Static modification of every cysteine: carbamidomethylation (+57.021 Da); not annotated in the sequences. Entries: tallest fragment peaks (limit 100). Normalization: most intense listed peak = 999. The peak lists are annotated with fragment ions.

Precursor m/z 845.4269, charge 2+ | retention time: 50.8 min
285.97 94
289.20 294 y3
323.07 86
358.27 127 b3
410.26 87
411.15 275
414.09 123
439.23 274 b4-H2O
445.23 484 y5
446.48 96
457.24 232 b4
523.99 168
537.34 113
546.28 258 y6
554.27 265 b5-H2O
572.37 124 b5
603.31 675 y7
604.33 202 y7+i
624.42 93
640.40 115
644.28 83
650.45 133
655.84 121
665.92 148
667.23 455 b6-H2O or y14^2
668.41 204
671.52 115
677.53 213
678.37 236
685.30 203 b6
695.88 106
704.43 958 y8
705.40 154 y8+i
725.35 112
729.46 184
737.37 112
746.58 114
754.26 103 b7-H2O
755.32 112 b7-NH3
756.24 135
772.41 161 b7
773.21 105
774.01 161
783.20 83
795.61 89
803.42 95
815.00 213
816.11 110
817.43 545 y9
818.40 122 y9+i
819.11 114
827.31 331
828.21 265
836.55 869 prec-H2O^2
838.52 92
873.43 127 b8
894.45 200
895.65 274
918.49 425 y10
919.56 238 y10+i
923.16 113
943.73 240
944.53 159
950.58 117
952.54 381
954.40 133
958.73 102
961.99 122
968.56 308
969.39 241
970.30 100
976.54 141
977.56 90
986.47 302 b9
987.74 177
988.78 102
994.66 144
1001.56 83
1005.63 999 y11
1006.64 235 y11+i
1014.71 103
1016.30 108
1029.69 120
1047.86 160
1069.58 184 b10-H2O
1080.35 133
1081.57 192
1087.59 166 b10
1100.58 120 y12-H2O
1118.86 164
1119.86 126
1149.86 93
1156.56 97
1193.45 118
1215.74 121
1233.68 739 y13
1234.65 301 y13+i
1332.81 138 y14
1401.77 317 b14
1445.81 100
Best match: ENNVDLSTLTGTGVGGR (0.99)
Modified residues: none; Monoisotopic mass: 1688.8329 Da; Precursor error: +3.7 ppm; Share of listed intensity explained: 53%; Backbone bonds with an ion: 11 of 16; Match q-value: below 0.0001; Neutral mass: 1688.839 Da; Order taken from the database: E1-N3, G13-V14, G15-R17

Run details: The sample was prepared from Cutibacterium granulosum DSM 20700. Proteins were cut into peptides with trypsin. Spectra from Orbitrap Fusion Lumos, fragmentation method CID. Low-resolution MS/MS; allow 0.5 m/z on fragment masses.